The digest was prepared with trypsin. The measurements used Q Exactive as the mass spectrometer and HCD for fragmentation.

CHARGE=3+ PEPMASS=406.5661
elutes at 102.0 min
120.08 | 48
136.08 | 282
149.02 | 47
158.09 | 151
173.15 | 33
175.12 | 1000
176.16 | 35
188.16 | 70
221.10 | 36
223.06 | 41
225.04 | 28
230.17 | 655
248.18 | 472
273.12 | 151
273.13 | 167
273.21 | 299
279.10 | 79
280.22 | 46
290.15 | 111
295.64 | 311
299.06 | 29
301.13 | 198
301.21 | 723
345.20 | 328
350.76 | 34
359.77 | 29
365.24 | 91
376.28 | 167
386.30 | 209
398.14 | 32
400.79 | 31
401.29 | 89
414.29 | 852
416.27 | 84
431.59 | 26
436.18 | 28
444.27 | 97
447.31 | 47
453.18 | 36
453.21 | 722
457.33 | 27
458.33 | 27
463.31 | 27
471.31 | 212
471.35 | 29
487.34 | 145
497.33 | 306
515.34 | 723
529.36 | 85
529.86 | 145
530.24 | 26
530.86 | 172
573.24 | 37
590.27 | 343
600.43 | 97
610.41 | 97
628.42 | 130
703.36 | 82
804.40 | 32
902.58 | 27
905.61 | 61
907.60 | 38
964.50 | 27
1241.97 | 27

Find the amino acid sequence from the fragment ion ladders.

With m/z 406.5661 and charge 3+, the precursor has a neutral mass of 1216.676 Da.

Reading from the C-terminal end, the y series starts at water plus a proton (19.018):
y1 175.12: +156.10 = R
y2 290.15: +115.03 = D
y3 453.21: +163.06 = Y
y4 590.27: +137.06 = H
y5 703.36: +113.09 = L/I
y6 804.40: +101.04 = T
How far from the last y ion to MH+? 413.28 = possibly A + L/I, after taking off the terminal +229.16

The b ions, taken from the N-terminus, build up from a proton (1.007):
b1 301.21: +300.20 = A with the terminal +229.16
b2 414.29: +113.08 = L/I
b3 515.34: +101.05 = T
b4 628.42: +113.08 = L/I

With a calculated mass of 1216.677 Da, (tmt)-ALTLHYDR is the matched peptide. The masses do not tell L from I, so that choice is not read from the ladders.

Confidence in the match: secure
Assignments: y1 175.12, b2 414.29, b3 515.34, b1 301.21, y3 453.21, tag ion 230.17, y4 590.27, y4(2+) 295.64, b3-H2O 497.33, a1 273.21, imm(Y) 136.08, a2 386.30, internal HY 301.13, internal HY-CO 273.13, y1-NH3 158.09, y2-NH3 273.12, a3 487.34, b4 628.42, y2 290.15, a4 600.43, b4-H2O 610.41, y5 703.36, internal YD 279.10, y4-NH3 573.24, y6 804.40, y3-NH3 436.18